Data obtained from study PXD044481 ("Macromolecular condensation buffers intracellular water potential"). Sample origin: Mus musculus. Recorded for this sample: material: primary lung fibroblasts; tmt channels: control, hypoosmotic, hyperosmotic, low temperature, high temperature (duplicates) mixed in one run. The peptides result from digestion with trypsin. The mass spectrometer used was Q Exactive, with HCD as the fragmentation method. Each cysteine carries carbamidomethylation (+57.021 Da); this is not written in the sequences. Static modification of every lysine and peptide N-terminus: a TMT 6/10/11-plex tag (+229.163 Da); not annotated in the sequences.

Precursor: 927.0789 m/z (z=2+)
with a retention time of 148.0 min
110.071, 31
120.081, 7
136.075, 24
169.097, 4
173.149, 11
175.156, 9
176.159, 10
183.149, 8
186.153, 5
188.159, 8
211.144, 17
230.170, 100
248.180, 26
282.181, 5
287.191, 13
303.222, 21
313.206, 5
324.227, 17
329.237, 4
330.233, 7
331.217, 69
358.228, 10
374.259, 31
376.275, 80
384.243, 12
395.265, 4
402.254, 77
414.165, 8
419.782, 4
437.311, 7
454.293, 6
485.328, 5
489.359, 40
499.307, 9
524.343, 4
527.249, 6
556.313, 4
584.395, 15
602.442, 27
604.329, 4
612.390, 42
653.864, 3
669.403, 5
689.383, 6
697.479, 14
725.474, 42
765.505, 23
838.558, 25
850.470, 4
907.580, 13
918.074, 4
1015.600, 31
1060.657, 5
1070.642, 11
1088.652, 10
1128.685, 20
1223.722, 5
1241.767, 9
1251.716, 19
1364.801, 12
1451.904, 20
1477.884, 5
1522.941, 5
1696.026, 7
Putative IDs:
1) TAPLLLSYYLIK: 99%
Modifications: only the fixed ones; Calculated mass: 1852.1480 Da; Precursor mass error: -2.5 ppm; Bonds covered: 10 of 11; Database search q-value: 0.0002; Protein match: Nuclear pore complex protein Nup160 (Nup160, Q9Z0W3); Protein positions: 732-743; Organism: Mus musculus; Precursor neutral mass: 1852.143 Da
Peak identities: 376.28 y1; 489.36 y2; 602.44 y3; 765.51 y4; 1015.60 y6; 1128.69 y7; 1241.77 y8; 1451.90 y10; 1522.94 y11; 331.22 b1; 402.25 b2; 499.31 b3; 612.39 b4; 725.47 b5; 838.56 b6; 1088.65 b8; 1251.72 b9; 1364.80 b10; 1477.88 b11; 384.24 b2-H2O; 907.58 b7-H2O; 1070.64 b8-H2O; 303.22 a1; 374.26 a2; 584.40 a4; 697.48 a5; 1060.66 a8; 1223.72 a9; 918.07 precursor-H2O^2; 169.10 internal-AP; 183.15 internal-PL-CO; 211.14 internal-PL; 282.18 internal-APL; 324.23 internal-PLL; 395.27 internal-APLL; 414.17 internal-SYY; 437.31 internal-PLLL; 524.34 internal-PLLLS; 527.25 internal-LSYY; 136.08 Imm-Y; 230.17 cleaved tag